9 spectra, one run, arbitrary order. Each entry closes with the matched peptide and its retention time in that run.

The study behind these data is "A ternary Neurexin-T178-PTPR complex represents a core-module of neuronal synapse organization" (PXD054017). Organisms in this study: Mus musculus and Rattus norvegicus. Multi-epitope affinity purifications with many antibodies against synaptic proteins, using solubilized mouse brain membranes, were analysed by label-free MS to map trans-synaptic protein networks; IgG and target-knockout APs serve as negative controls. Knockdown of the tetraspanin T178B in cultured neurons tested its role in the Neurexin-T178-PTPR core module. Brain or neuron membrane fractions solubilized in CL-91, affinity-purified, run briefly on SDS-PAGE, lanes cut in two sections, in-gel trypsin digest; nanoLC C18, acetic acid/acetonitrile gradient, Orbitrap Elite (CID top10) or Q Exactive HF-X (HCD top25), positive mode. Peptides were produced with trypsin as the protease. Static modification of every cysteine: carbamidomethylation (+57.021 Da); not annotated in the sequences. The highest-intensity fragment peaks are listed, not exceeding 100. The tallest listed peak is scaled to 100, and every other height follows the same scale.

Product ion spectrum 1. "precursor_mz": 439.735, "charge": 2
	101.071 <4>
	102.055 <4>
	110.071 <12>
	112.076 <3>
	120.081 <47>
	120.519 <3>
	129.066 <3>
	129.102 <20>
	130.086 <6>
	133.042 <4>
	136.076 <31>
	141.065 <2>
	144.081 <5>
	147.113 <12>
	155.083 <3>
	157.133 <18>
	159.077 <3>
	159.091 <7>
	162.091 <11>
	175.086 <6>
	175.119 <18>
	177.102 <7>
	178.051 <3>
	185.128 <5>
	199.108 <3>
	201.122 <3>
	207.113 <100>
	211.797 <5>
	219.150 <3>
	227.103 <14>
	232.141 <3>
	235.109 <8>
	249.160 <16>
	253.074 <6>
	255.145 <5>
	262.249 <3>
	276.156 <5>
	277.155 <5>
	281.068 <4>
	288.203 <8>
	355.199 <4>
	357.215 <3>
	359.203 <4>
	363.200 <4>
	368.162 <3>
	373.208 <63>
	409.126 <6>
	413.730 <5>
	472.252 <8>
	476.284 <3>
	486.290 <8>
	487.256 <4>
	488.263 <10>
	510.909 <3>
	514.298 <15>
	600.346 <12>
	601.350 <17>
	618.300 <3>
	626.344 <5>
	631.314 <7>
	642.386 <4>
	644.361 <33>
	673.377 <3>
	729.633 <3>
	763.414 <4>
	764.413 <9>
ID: SFGTLPEK
Assignment confidence: very likely, 95%
Could also be: n/a
Marked peaks:
102.055: imm(E)
120.081: imm(F)
129.102: y1-H2O
130.086: y1-NH3
141.065: internal GT-H2O
147.113: y1
159.077: internal GT
199.108: internal PE-CO
207.113: a2
227.103: internal PE
235.109: b2
276.156: y2
355.199: y3-H2O
373.208: y3
486.290: y4
644.361: y6
Eluted at 34.9 min

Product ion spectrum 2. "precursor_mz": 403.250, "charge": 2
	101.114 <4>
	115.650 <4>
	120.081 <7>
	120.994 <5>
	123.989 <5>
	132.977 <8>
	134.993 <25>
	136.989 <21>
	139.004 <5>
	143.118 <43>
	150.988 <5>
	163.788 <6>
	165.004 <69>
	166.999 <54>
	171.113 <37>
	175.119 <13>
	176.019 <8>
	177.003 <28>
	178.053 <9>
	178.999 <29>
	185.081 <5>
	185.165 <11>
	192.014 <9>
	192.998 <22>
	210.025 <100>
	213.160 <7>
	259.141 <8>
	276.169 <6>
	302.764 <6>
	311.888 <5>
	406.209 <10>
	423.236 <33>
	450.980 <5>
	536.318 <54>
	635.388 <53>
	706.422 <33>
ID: VAVLFTR
Assignment confidence: near certain, 99%
Could also be: n/a
Marked peaks:
120.081: imm(F)
143.118: a2
171.113: b2
175.119: y1
259.141: y2-NH3
276.169: y2
406.209: y3-NH3
423.236: y3
536.318: y4
635.388: y5
706.422: y6
Eluted at 44.3 min

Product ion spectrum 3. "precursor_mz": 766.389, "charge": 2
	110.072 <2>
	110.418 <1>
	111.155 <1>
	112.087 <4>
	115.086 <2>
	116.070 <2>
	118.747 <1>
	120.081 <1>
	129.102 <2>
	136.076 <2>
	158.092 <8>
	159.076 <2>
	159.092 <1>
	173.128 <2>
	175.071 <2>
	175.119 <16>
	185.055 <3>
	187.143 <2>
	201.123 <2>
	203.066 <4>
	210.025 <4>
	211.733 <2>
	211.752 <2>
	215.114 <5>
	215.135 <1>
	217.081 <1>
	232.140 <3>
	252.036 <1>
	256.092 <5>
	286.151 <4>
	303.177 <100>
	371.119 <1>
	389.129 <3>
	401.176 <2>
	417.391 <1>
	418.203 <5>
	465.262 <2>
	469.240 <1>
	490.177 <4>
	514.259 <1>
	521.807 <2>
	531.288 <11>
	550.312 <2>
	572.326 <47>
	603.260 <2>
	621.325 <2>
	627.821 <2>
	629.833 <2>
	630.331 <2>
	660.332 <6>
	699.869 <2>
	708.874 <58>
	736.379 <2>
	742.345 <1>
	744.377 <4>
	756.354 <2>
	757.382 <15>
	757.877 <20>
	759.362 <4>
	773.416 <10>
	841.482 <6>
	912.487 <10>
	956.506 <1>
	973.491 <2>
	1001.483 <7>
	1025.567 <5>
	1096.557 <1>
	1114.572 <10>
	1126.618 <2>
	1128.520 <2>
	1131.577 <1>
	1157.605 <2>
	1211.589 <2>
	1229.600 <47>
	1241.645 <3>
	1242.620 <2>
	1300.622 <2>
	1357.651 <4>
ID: DSADTLRLELDAGR
Assignment confidence: near certain, 99%
Could also be: n/a
Marked peaks:
112.087: imm(R-NH3)
158.092: y1-NH3
159.076: internal SA
175.071: a2
175.119: y1
185.055: b2-H2O
203.066: b2
215.114: y2-NH3
217.081: internal DT
232.140: y2
256.092: b3-H2O
286.151: y3-NH3
303.177: y3
371.119: b4-H2O
389.129: b4
401.176: y4-NH3
418.203: y4
465.262: y8++
490.177: b5
514.259: y5-NH3
521.807: y9++
531.288: y5
572.326: y10++
603.260: b6
621.325: y11-NH3++
629.833: y11++
630.331: y11++ 13C
660.332: y6
699.869: y13-H2O++
708.874: y13++
757.382: prec-H2O++
757.877: prec-NH3++
759.362: b7
773.416: y7
912.487: y8-NH3
973.491: a9
1001.483: b9
1025.567: y9-NH3
1096.557: b10-H2O
1114.572: b10
1126.618: y10-NH3
1211.589: b11-H2O
1229.600: b11
1241.645: y11-NH3
1300.622: b12
1357.651: b13
Eluted at 50.2 min

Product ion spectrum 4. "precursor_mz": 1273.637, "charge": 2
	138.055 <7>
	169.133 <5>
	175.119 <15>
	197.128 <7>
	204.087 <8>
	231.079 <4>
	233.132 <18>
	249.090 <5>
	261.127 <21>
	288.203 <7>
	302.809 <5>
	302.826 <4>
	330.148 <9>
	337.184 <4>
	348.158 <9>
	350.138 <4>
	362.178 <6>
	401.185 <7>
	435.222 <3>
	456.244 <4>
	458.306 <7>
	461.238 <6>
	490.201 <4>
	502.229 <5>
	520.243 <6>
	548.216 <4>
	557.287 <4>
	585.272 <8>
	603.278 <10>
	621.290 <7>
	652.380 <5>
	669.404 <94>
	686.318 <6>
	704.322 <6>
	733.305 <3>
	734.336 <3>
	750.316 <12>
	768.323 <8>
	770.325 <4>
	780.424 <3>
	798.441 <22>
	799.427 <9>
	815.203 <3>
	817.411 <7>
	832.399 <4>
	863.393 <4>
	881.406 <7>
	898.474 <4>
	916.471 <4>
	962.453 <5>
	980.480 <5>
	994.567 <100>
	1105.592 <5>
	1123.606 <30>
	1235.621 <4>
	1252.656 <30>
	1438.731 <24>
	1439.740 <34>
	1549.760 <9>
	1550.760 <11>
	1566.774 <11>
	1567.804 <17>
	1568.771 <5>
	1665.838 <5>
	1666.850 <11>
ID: M(+15.99)LSATTM(+15.99)IVQWEEPVEPNGLIR
Assignment confidence: near certain, 99%
Could also be: n/a
Marked peaks:
175.119: y1
197.128: b2-CH4SO
231.079: internal TM(+15.99)-H2O
233.132: a2
249.090: internal TM(+15.99)
261.127: b2
288.203: y2
330.148: b3-H2O
348.158: b3
350.138: internal TTM(+15.99)
401.185: b4-H2O
456.244: b5-CH4SO
458.306: y4
502.229: b5-H2O
520.243: b5
603.278: b6-H2O
621.290: b6
652.380: y6-NH3
669.404: y6
750.316: b7-H2O
768.323: b7
780.424: y7-H2O
798.441: y7
817.411: b8-CH4SO
863.393: b8-H2O
881.406: b8
962.453: b9-H2O
980.480: b9
994.567: y9
1105.592: y10-H2O
1123.606: y10
1235.621: y11-NH3
1252.656: y11
1438.731: y12
1439.740: y12 13C
1549.760: y13-NH3
1550.760: y13-NH3 13C
1566.774: y13
1665.838: y14
Eluted at 66.3 min

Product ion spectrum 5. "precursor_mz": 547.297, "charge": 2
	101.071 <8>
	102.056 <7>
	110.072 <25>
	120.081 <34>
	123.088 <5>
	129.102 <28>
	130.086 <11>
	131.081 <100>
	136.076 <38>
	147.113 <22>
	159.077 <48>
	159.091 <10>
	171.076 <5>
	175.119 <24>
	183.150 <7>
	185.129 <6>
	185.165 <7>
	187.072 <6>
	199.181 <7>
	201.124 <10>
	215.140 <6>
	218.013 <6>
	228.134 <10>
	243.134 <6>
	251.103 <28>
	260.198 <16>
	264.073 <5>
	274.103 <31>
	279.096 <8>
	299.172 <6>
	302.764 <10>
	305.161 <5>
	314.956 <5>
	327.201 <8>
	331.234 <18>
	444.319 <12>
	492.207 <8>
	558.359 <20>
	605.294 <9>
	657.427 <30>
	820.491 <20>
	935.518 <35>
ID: SADYVNLALK
Assignment confidence: near certain, 99%
Could also be: n/a
Marked peaks:
129.102: y1-H2O
130.086: y1-NH3
131.081: a2
136.076: imm(Y)
147.113: y1
159.077: b2
185.129: internal LA
187.072: internal AD
228.134: internal NL
251.103: internal DY-CO
260.198: y2
274.103: b3
279.096: internal DY
299.172: internal NLA
327.201: internal VNL
331.234: y3
444.319: y4
492.207: internal DYVN
558.359: y5
657.427: y6
820.491: y7
935.518: y8
Eluted at 48.5 min

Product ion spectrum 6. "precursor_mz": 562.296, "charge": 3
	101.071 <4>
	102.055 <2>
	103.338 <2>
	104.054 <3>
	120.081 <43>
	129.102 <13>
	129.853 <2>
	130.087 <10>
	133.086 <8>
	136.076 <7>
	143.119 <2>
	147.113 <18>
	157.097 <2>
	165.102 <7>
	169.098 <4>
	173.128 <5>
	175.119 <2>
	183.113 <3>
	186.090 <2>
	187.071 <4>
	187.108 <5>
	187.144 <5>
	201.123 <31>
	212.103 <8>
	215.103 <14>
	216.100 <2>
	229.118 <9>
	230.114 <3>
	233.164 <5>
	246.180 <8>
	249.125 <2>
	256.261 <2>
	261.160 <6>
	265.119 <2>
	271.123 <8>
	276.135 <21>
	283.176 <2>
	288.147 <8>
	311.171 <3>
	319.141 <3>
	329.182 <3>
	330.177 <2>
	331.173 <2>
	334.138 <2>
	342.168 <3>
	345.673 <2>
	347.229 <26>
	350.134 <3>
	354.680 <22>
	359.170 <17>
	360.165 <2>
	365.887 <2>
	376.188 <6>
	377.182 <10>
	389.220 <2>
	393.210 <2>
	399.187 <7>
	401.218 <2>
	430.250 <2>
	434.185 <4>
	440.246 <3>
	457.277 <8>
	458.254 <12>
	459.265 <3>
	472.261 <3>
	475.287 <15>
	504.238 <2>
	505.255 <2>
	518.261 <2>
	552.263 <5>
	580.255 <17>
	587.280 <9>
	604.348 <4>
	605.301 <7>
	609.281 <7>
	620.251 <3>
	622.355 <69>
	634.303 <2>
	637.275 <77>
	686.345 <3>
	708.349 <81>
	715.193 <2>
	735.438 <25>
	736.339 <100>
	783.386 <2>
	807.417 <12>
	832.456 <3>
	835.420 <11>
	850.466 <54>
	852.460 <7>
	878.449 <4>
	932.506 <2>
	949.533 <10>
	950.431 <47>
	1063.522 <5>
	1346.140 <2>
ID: MRYEGVVDIFQTVK
Assignment confidence: near certain, 99%
Could also be: n/a
Marked peaks:
101.071: imm(Q)
102.055: imm(E)
104.054: imm(M)
120.081: imm(F)
129.102: y1-H2O
130.087: y1-NH3
136.076: imm(Y)
147.113: y1
157.097: internal GV
173.128: internal TV-CO
183.113: internal TV-H2O
187.071: internal EG
187.108: internal VD-CO
201.123: internal TV
212.103: internal QT-H2O
215.103: internal VD
229.118: internal DI
230.114: internal QT
233.164: internal IF-CO
246.180: y2
261.160: internal IF
271.123: b2-NH3
276.135: internal FQ
288.147: b2
311.171: internal QTV-H2O
319.141: b5++
329.182: internal QTV
347.229: y3
350.134: internal YEG
359.170: internal FQT-H2O
360.165: b6-NH3++
376.188: internal DIF
377.182: internal FQT
389.220: internal IFQ
434.185: b3-NH3
457.277: y4-H2O
475.287: y4
580.255: b4
604.348: y5-H2O
609.281: a5
620.251: b5-NH3
622.355: y5
637.275: b5
708.349: a6
735.438: y6
736.339: b6
832.456: y7-H2O
850.466: y7
932.506: y8-NH3
949.533: y8
950.431: b8
1063.522: b9
Eluted at 62.4 min

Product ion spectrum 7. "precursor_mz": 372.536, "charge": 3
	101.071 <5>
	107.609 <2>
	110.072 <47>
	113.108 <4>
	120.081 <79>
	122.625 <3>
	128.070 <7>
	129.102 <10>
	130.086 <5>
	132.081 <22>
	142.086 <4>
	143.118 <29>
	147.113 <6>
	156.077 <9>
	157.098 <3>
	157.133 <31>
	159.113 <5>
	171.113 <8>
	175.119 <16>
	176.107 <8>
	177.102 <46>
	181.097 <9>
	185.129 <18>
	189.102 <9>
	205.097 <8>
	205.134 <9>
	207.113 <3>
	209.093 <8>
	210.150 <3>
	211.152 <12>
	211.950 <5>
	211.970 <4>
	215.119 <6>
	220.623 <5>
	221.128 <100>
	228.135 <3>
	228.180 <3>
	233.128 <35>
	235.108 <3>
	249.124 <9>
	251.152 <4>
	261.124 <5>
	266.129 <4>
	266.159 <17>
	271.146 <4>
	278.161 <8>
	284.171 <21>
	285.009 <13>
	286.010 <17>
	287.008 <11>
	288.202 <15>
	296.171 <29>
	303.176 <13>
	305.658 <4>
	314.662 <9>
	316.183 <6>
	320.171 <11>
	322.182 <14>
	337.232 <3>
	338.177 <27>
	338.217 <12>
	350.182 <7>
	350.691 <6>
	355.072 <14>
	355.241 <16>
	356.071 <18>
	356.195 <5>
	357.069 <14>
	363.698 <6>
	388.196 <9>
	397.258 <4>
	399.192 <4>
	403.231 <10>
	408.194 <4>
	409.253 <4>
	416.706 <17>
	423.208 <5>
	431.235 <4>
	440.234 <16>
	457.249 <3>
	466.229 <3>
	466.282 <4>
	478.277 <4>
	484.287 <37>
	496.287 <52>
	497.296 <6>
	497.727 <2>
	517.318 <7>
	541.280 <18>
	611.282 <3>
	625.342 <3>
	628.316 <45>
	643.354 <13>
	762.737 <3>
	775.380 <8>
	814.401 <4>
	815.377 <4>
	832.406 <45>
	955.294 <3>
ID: LAVGFSTHQR
Assignment confidence: near certain, 99%
Could also be: n/a
Marked peaks:
101.071: imm(Q)
110.072: imm(H)
120.081: imm(F)
157.133: a2
175.119: y1
185.129: b2
220.623: y3++
228.135: internal AVG
271.146: y4++
303.176: y2
305.658: y5-H2O++
314.662: y5++
388.196: y6++
408.194: y7-NH3++
416.706: y7++
423.208: y3-NH3
440.234: y3
541.280: y4
628.316: y5
775.380: y6
814.401: y7-H2O
815.377: y7-NH3
832.406: y7
Eluted at 32.9 min

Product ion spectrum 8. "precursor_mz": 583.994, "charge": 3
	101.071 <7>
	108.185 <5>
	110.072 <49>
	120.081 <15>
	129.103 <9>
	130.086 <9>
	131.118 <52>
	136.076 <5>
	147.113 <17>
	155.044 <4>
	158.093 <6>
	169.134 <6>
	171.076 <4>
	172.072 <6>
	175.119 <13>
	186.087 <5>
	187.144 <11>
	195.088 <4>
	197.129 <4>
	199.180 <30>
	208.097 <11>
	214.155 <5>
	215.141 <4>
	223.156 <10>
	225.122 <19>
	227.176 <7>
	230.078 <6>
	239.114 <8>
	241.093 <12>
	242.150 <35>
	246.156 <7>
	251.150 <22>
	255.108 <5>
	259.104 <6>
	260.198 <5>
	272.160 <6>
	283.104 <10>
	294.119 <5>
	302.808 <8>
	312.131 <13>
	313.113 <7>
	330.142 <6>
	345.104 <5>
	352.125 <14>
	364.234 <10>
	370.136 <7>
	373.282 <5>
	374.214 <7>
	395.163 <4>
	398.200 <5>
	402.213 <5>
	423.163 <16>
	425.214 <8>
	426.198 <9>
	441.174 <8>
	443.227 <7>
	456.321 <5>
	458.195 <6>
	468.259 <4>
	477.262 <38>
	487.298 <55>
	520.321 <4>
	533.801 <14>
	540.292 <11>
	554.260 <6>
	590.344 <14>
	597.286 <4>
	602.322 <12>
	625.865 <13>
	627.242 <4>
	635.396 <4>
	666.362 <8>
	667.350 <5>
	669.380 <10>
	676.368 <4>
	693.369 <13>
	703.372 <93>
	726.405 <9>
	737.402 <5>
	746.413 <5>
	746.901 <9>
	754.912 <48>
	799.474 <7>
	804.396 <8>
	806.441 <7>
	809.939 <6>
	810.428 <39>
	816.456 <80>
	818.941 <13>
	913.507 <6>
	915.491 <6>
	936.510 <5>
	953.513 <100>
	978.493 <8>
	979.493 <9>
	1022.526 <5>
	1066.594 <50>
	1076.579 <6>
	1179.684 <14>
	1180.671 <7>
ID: IQGNSALLHITDLQAR
Assignment confidence: near certain, 99%
Could also be: n/a
Marked peaks:
101.071: imm(Q)
110.072: imm(H)
158.093: y1-NH3
172.072: internal GN
175.119: y1
186.087: internal QG
187.144: internal IT-CO
197.129: internal IT-H2O
199.180: internal LL-CO
214.155: a2
215.141: internal IT
223.156: internal LH-CO
225.122: b2-NH3
227.176: internal LL
241.093: internal GNS-H2O
242.150: b2
246.156: y2
251.150: internal LH
259.104: internal GNS
272.160: internal SAL
330.142: internal GNSA
364.234: internal LLH
374.214: y3
468.259: y8-H2O++
477.262: y8++
487.298: y4
533.801: y9++
554.260: b6-NH3
590.344: y10++
602.322: y5
625.865: y11++
666.362: b7-H2O
669.380: y12++
703.372: y6
726.405: y13++
754.912: y14++
809.939: y15-H2O++
810.428: y15-NH3++
816.456: y7
818.941: y15++
953.513: y8
1066.594: y9
1179.684: y10
Eluted at 53.6 min

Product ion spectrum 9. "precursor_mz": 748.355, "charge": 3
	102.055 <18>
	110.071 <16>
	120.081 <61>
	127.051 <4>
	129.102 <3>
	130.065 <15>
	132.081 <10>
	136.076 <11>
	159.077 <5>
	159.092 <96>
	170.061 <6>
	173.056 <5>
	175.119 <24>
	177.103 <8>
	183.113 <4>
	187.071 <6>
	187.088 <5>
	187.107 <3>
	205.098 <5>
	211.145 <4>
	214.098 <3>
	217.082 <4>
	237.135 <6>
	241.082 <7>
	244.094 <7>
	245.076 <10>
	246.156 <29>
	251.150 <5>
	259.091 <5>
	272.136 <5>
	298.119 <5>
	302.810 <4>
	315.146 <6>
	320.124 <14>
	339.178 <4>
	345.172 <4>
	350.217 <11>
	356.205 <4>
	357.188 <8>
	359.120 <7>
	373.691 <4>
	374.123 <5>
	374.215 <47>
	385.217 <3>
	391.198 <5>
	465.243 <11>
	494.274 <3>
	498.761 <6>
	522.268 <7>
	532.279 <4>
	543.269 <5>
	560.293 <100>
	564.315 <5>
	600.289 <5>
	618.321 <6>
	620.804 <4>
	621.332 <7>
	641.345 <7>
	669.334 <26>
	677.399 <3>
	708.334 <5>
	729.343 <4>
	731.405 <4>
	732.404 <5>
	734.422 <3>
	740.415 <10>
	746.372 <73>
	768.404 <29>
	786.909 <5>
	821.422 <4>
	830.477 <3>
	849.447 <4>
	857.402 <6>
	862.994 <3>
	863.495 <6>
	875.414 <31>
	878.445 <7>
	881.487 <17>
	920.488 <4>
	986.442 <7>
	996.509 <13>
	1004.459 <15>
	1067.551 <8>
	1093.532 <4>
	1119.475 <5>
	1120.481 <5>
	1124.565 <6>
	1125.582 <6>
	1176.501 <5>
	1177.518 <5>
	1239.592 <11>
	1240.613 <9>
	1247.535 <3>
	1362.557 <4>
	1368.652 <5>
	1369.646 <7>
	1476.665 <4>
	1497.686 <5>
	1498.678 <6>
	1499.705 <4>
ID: FGDVLHVIDAGDEEWWQAR
Assignment confidence: near certain, 99%
Could also be: n/a
Marked peaks:
102.055: imm(E)
110.071: imm(H)
120.081: imm(F)
159.077: internal DA-CO
159.092: imm(W)
173.056: internal GD
175.119: y1
177.103: a2
187.071: internal DA
187.088: b2-H2O
205.098: b2
217.082: internal DE-CO
237.135: internal HV
241.082: internal EE-H2O
244.094: internal DAG
245.076: internal DE
246.156: y2
251.150: internal LH
259.091: internal EE
272.136: y4-NH3++
315.146: internal WQ
320.124: b3
350.217: internal VLH
356.205: y3-H2O
357.188: y3-NH3
359.120: internal DAGD
373.691: y5++
374.215: y3
465.243: internal DVLH
498.761: b9++
532.279: b5
543.269: y4-NH3
560.293: y4
641.345: a6
669.334: b6
729.343: y5-NH3
746.372: y5
768.404: b7
857.402: y6-H2O
875.414: y6
881.487: b8
986.442: y7-H2O
996.509: b9
1004.459: y7
1067.551: b10
1119.475: y8
1120.481: y8 13C
1124.565: b11
1176.501: y9
1239.592: b12
1247.535: y10
1362.557: y11
1368.652: b13
1369.646: b13 13C
1497.686: b14
1498.678: b14 13C
Eluted at 70.3 min